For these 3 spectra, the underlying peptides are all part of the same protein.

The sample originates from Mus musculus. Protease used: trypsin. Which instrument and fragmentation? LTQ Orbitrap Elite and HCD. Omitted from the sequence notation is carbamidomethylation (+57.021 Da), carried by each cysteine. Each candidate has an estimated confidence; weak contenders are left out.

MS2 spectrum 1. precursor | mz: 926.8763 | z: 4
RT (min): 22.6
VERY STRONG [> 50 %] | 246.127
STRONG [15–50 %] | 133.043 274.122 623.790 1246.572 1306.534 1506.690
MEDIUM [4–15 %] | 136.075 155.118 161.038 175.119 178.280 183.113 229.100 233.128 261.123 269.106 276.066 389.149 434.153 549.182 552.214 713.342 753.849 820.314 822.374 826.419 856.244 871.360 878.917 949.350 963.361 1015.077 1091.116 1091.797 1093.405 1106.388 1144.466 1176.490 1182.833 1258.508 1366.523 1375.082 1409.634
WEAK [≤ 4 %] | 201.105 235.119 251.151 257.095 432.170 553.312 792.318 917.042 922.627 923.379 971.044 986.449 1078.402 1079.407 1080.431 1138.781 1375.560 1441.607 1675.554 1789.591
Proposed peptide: CLCDLYMHPYCCCDLHPYPYCLCYSKR, near certain, 99%
Peak annotations:
175.119,y1 +R
553.312,y4 +YSK
713.342,y5 +C
826.419,y6 +L
986.449,y7 +C
1246.572,y9 +PY
623.790,y9++
1409.634,y10 +Y
1506.690,y11 +P
753.849,y11++
822.374,y12++ +H
878.917,y13++ +L
1176.490,y17++
1306.534,y19++ +PY
871.360,y19+++
1375.082,y20++ +H
917.042,y20+++
1015.077,y22+++ +YM
1091.116,y24+++ +DL
1144.466,y25+++ +C
274.122,b2 +CL
434.153,b3 +C
549.182,b4 +D
820.314,b18+++
133.043,a1
246.127,a2
922.627,parent-NH3++++
233.128,internal PY-CO
235.119,internal HP
251.151,internal LH
261.123,internal PY
269.106,internal MH
276.066,internal CD
389.149,internal LCD
432.170,internal YMH
552.214,internal CDLY
856.244,internal PYCCCD
136.075,imm Y

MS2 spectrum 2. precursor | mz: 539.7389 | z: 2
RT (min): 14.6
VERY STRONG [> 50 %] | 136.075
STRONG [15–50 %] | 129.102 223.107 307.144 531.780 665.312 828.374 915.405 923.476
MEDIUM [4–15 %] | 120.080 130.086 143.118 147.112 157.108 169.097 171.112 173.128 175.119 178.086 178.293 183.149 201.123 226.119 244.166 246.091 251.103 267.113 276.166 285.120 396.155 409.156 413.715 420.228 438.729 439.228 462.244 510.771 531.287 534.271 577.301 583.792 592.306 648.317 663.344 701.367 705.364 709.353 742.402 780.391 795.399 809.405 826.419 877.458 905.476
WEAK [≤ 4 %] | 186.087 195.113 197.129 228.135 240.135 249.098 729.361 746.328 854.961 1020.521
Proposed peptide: YSYMNICK, near certain, 99%
Peak annotations:
147.112,y1 +K
307.144,y2 +C
420.228,y3 +I
534.271,y4 +N
665.312,y5 +M
828.374,y6 +Y
915.405,y7 +S
251.103,b2 +YS
129.102,y1-H2O
130.086,y1-NH3
396.155,b3-H2O
223.107,a2
228.135,internal NI
246.091,internal MN
409.156,internal YMN
136.075,imm Y

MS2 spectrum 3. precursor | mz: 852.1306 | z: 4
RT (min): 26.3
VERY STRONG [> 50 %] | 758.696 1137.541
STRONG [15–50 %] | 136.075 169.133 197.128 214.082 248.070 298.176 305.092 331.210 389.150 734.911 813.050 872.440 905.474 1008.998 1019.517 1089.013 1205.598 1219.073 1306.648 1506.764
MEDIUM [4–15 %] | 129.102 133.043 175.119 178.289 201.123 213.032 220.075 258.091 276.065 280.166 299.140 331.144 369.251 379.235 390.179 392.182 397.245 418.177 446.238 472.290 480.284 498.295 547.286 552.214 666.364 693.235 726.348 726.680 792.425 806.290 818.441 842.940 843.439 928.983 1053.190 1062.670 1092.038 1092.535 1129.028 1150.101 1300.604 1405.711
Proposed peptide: SCGLCDLYYPCCLCDYKLYCLRPSLR, near certain, 99%
Peak annotations:
175.119,y1 +R
472.290,y4 +PSL
734.911,y11++
792.425,y12++ +D
872.440,y13++ +C
928.983,y14++ +L
1008.998,y15++ +C
1089.013,y16++ +C
726.348,y16+++
1137.541,y17++ +P
758.696,y17+++
1219.073,y18++ +Y
813.050,y18+++
1300.604,y19++ +Y
248.070,b2 +SC
305.092,b3 +G
418.177,b4 +L
693.235,b6 +CD
1129.028,y17-NH3++
220.075,a2
390.179,a4
201.123,internal SL
258.091,internal PC
276.065,internal CD
280.166,internal PSL-H2O
298.176,internal PSL
331.144,internal CGL
389.150,internal LCD
392.182,internal DLY
552.214,internal CDLY
133.043,imm C(cam)
136.075,imm Y
726.680,y16+++ isotope

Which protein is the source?
Outer dense fiber protein 1 (Odf1, Q61999).

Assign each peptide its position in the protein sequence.
CLCDLYMHPYCCCDLHPYPYCLCYSKR (35-61), SCGLCDLYYPCCLCDYKLYCLRPSLR (64-89), YSYMNICK (152-159).

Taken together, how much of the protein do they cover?
Coverage: 61 of 247 residues, 25%.